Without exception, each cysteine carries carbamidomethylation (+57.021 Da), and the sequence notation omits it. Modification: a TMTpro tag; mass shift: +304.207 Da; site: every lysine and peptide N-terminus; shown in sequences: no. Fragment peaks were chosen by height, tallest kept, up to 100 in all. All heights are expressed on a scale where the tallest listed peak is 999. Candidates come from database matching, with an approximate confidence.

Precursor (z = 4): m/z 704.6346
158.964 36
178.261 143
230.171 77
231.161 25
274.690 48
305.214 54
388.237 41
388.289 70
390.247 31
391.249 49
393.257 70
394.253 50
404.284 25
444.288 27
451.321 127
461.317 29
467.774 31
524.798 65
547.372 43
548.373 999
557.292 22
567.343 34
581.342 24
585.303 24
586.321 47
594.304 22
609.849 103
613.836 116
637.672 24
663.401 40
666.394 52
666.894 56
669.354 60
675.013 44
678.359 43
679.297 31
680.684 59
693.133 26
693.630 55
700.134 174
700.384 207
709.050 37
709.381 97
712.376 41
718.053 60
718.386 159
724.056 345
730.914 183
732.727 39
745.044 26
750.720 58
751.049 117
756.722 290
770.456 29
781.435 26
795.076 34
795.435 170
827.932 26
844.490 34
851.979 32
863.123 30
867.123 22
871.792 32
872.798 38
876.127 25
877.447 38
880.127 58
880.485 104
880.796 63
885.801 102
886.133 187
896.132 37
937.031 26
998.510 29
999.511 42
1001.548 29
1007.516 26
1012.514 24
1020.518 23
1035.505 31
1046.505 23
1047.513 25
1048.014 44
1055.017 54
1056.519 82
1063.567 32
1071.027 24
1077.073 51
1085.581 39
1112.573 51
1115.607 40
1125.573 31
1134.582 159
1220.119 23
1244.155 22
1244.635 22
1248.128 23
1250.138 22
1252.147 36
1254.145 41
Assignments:
y_1 +K 451.32
y_2 +P 548.37
y_2++ 274.69
y_3 +D 663.40
y_7++ 557.29
y_8++ +L 613.84
y_9++ +E 678.36
y_12++ +GLE 827.93
b_1 +R 461.32
b_1++ 231.16
b_5++ 467.77
b_6++ +N 524.80
b_7++ +L 581.34
b_8++ +G 609.85
b_9++ +L 666.39
b_10++ +E 730.91
b_11++ +E 795.44
b_12++ +L 851.98
b_13++ +G 880.49
b_14++ +I 937.03
b_15++ +E[+37.9469] 1020.52
b_16++ +L 1077.07
b_17++ +D 1134.58
y_9-H2O++ 669.35
b_17-H2O++ 1125.57
precursor-H2O++++ 700.13
precursor-NH3++++ 700.38
intact tag 305.21
b_9++ isotope 666.89
Rank 1: RPFTQNLGLEELGIELDPK with a calcium ion in place of two protons (+37.947 Da) (unlocalised) 90%
From protein: Dihydrolipoyl dehydrogenase, mitochondrial (Dld, O08749) | Protein positions: 316-334 | Taxon: Mus musculus | Neutral mass: 2814.509 Da

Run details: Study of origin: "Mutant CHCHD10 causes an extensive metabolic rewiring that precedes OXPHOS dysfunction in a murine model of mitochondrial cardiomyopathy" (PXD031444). The biological source of the sample is Mus musculus. Conditions of this sample: material: heart. For digestion, trypsin was used. The fragmentation method was HCD, and the measurements were made on Orbitrap Fusion Lumos.